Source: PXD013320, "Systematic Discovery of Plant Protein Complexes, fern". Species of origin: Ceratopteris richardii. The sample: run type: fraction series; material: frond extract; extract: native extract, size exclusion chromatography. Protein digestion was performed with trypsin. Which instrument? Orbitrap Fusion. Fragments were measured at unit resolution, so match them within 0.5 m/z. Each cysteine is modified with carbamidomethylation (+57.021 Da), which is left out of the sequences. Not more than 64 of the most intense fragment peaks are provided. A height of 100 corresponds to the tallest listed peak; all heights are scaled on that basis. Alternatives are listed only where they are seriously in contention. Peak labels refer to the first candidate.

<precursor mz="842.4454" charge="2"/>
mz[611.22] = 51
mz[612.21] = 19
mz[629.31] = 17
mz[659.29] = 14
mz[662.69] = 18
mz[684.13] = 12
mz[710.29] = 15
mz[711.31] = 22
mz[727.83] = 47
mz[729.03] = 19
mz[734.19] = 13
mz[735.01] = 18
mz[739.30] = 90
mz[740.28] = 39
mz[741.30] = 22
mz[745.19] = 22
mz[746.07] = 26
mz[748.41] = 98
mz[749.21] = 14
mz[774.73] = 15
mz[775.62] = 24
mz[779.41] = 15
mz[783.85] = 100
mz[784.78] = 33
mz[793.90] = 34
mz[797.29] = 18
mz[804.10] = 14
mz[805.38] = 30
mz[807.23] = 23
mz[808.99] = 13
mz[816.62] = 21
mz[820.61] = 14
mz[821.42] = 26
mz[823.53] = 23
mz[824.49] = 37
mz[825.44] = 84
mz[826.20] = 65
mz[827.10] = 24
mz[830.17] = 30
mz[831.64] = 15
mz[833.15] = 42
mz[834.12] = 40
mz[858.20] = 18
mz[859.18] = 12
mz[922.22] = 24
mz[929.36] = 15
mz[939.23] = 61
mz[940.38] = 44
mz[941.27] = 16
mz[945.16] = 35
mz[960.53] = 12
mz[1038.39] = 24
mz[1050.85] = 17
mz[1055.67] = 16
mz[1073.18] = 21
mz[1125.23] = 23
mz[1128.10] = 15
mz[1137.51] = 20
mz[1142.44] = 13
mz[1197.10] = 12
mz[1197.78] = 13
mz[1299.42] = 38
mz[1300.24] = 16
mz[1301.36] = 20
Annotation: {"611.22": "y6", "739.30": "y7 +K", "939.23": "y9 +LS", "1038.39": "y10 +V", "745.19": "b7", "858.20": "b8 +L", "945.16": "b9 +S", "1073.18": "b10 +K", "1299.42": "b12 +PE", "748.41": "b14++ +PV", "783.85": "b15++ or y15-H2O++", "833.15": "precursor-H2O++", "612.21": "y6 isotope", "740.28": "y7 isotope", "859.18": "b8 isotope", "940.38": "y9 isotope", "1300.24": "b12 isotope"}
Call: VEENSSVLSKPEPVAV - 99%
Mods: none
Formula: C73H122N18O27
Monoisotopic mass: 1682.8727 Da
Mass error: +2.1 ppm
Matched intensity: 40%
Cleavages seen: 7 of 15
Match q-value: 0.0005
Protein: Pyridine nucleotide-disulphide oxidoreductase dimerisation domain-containing protein (KP509_32G036400, A0A8T2QUE4)
Measured neutral mass: 1682.876 Da
Order not fixed by the main ion series: V1-S6, P11-E12, P13-V14, A15-V16